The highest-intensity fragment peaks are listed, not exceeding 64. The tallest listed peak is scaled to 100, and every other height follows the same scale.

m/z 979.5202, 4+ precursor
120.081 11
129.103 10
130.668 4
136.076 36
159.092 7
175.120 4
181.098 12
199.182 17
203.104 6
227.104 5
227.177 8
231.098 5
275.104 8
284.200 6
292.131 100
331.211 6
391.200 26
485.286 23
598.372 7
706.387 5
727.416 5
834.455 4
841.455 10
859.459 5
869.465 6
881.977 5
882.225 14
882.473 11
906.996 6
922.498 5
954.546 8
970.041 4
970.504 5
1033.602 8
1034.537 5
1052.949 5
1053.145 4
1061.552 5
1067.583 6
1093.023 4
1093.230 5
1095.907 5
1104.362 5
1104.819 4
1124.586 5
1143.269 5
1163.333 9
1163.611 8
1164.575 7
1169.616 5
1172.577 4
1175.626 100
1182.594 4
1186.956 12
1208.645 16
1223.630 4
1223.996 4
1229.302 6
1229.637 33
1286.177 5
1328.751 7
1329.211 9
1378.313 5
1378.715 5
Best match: YQVPGGMLSNLVSQLKEQGALDKFEEVLNEIPNVR
Reliability: 90%
Elemental formula: C173H280N46O55S | Calculated mass: 3914.0248 Da | Matched intensity: 55% | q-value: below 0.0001 | Protein: Pyruvate carboxylase subunit B (pycB, Q6M0D1) | Residues: 293-327 | Organism: Methanococcus maripaludis
Fragment annotation: 175.120: y1; 485.286: y4; 598.372: y5; 727.416: y6; 841.455: y7; 954.546: y8; 1143.269: y31+++; 1175.626: y32+++; 881.977: y32++++; 1208.645: y33+++; 292.131: b2; 391.200: b3; 275.104: b2-NH3; 120.081: imm F; 136.076: imm Y; 882.225: y32++++ M+1; 882.473: y32++++ M+2

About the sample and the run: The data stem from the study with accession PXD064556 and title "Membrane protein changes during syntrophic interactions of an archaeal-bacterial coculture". Species listed for the study: Nitratidesulfovibrio vulgaris str. Hildenborough and Methanococcus maripaludis S2. Conditions of this sample: material: whole cells; medium: CCMA medium, anaerobic, 37 °C; time: stationary phase. Protease used: trypsin. Instrument used: Orbitrap Exploris 480. Fragmentation used: HCD.